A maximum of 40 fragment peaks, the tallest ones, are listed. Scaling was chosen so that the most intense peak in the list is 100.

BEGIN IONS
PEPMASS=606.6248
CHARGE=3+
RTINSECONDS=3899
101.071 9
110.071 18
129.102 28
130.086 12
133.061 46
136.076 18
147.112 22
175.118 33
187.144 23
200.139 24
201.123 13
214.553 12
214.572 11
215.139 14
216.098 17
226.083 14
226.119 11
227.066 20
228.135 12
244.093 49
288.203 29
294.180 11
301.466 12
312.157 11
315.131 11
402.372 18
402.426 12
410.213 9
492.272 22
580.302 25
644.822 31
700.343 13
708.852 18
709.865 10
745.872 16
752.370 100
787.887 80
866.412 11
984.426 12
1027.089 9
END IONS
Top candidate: DQASQEC[+57.0215]GQLRQELR
Match confidence: 99%
Alternative assignments: none found
Modified residues: carbamidomethylation on C7
Elemental formula: C71H120N26O28S
Precursor mass error: +2.2 ppm
Stretches of unproven order: D1-Q2, C7-E13
Identified fragments: 101.071 (Q immonium), 175.118 (y1), 216.098 (a2), 226.083 (b2-H2O), 227.066 (b2-NH3), 244.093 (b2), 288.203 (y2), 315.131 (b3), 580.302 (y9++), 644.822 (y10++), 700.343 (y11-NH3++), 708.852 (y11++), 752.370 (y12++), 787.887 (y13++)

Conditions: The sample was obtained from Sus scrofa domesticus. Digestion enzyme: trypsin. These are HCD spectra acquired on Q Exactive HF.